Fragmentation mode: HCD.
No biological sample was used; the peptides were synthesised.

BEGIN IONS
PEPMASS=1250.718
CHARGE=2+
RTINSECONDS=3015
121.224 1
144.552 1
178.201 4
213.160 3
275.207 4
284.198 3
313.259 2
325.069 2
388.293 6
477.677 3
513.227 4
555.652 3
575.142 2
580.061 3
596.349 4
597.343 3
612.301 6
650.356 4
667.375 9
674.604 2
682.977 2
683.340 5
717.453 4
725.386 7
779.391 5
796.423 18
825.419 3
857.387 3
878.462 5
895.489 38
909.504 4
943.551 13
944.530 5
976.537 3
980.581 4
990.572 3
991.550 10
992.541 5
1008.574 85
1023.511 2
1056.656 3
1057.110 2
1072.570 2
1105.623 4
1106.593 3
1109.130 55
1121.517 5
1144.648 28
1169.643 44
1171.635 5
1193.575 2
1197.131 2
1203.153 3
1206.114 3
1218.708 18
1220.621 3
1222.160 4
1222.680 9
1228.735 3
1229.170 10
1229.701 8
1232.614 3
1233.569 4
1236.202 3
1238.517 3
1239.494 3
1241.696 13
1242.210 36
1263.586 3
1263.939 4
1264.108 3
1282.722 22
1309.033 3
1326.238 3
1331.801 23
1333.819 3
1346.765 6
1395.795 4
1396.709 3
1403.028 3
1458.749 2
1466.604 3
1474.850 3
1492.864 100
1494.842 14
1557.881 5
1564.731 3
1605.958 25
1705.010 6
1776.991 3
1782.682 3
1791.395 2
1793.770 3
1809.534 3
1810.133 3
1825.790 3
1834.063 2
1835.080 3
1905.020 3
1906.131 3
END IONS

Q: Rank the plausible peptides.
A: VIAPTNAEVLPILPEPESLELKK
Estimated probability: 99%
Other contenders: none in contention

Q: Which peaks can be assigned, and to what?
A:
213.160: b2
275.207: y2
284.198: b3
388.293: y3
513.227: int(PTNAE)
596.349: b6
612.301: int(PTNAEV)
650.356: b7-NH3
667.375: b7
717.453: y6
779.391: b8-NH3
796.423: b8
878.462: b9-NH3
895.489: b9
943.551: y8
944.530: y17-NH3++
980.581: a10
990.572: b10-H2O
991.550: b10-NH3
1008.574: b10
1072.570: y9
1105.623: b11
1109.130: y20++
1144.648: y21++
1169.643: y10
1218.708: b12
1241.696: precursor-H2O++
1242.210: precursor-NH3++
1282.722: y11
1331.801: b13
1395.795: y12
1474.850: y13-H2O
1492.864: y13
1557.881: b15
1605.958: y14
1705.010: y15
1834.063: y16
1835.080: y16 iso1

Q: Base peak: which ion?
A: Identity of m/z 1492.864: y13 - the last 13 residues (PILPEPESLELKK), charge 1+.

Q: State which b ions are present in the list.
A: b2, b3, b6, b7, b8, b9, b10, b11, b12, b13 and b15.

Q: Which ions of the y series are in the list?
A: y2, y3, y6, y8, y9, y10, y11, y12, y13, y14, y15, y16, y20 and y21.

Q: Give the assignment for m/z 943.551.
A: The annotation at m/z 943.551 is y8, which stands for the last 8 residues (PESLELKK), charge 1+.